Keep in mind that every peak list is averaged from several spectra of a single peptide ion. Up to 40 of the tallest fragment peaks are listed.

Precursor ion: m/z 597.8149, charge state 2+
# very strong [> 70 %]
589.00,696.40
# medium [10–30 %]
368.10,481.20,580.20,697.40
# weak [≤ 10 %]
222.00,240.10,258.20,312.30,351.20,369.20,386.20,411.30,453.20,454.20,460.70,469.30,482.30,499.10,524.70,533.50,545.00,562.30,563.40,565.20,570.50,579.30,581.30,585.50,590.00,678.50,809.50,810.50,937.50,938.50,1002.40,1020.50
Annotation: 312.30 y2, 411.30 y3, 696.40 y6, 809.50 y7, 937.50 y8, 386.20 b3, 1020.50 b9, 240.10 b2-H2O, 368.10 b3-H2O, 481.20 b4-H2O, 579.30 b5-NH3, 589.00 precursor-H2O++, 697.40 y6 13C, 810.50 y7 13C, 938.50 y8 13C
Best hit: EQQIPSTVHR
How sure: 99%
Matched intensity: 82%; Source protein: Small ribosomal subunit protein uS10 (rps20, O74893); Protein's organism: Schizosaccharomyces pombe; Order taken from the database: E1-Q2, P5-T7

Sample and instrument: Sampled organism(s): Schizosaccharomyces pombe. Fragmentation was done with CID. MS2 resolution: low (0.5 m/z tolerance).